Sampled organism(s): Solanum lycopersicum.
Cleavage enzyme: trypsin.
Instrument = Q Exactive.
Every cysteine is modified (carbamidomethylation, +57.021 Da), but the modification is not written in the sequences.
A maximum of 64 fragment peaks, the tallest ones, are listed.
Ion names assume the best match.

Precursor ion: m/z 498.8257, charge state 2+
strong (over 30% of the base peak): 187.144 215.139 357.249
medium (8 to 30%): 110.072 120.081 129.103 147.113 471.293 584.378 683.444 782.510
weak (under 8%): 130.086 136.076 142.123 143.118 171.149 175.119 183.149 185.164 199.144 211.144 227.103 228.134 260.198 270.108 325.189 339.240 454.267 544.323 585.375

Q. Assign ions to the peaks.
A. {"y1 +K": 147.113, "y2 +L": 260.198, "y3 +P": 357.249, "y4 +N": 471.293, "y5 +L": 584.378, "y6 +V": 683.444, "y7 +V": 782.510, "b2 +TL": 215.139, "y1-H2O": 129.103, "y1-NH3": 130.086, "y3-H2O": 339.240, "y4-NH3": 454.267, "a2": 187.144, "int VV-CO": 171.149, "int PL-CO": 183.149, "int VV": 199.144, "int PL": 211.144, "int LN": 228.134, "int LNP": 325.189}

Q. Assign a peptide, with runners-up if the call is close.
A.
1. TLVVLNPLK [firm, 99%]

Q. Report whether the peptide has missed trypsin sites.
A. No missed cleavages.